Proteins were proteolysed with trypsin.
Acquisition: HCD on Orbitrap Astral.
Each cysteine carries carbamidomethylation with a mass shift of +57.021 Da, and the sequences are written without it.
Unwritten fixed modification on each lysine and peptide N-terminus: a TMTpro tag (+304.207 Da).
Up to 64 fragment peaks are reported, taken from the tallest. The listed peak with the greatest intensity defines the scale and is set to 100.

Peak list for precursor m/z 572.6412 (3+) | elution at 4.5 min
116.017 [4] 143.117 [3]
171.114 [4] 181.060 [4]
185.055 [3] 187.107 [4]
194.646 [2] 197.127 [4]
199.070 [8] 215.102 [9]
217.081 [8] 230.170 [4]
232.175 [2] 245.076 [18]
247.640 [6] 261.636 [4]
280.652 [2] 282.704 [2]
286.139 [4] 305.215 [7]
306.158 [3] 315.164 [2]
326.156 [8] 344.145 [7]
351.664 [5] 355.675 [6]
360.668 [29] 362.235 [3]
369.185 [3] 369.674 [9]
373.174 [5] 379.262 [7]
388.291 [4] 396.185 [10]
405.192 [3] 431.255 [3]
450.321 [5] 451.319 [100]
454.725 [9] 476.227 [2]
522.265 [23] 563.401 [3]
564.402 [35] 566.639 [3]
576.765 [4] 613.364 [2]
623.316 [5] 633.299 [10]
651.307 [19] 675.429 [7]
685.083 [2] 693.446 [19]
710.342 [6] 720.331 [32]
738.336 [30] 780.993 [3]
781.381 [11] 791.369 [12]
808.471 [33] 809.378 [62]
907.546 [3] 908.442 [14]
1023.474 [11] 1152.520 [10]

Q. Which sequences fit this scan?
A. GCESAVDELK [high]

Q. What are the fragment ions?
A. 143.117 [int AV-CO], 171.114 [int AV], 187.107 [int VD-CO], 199.070 [int ES-H2O], 215.102 [int VD], 217.081 [int ES], 245.076 [int DE], 282.704 [y2²⁺], 286.139 [int AVD], 305.215 [whole tag], 344.145 [int VDE], 362.235 [b1], 451.319 [y1], 522.265 [b2], 564.402 [y2], 566.639 [parent-H2O³⁺], 623.316 [a3], 633.299 [b3-H2O], 651.307 [b3], 675.429 [y3-H2O], 693.446 [y3], 710.342 [a4], 720.331 [b4-H2O], 738.336 [b4], 781.381 [a5], 791.369 [b5-H2O], 808.471 [y4], 809.378 [b5], 907.546 [y5], 908.442 [b6], 1023.474 [b7], 1152.520 [b8]

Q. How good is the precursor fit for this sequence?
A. The error is -2.3 ppm, given a calculated m/z of 572.6425.

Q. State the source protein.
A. Shootin-1 (SHTN1, A0MZ66), residues 441 to 450.

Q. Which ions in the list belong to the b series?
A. b1, b2, b3, b4, b5, b6, b7 and b8.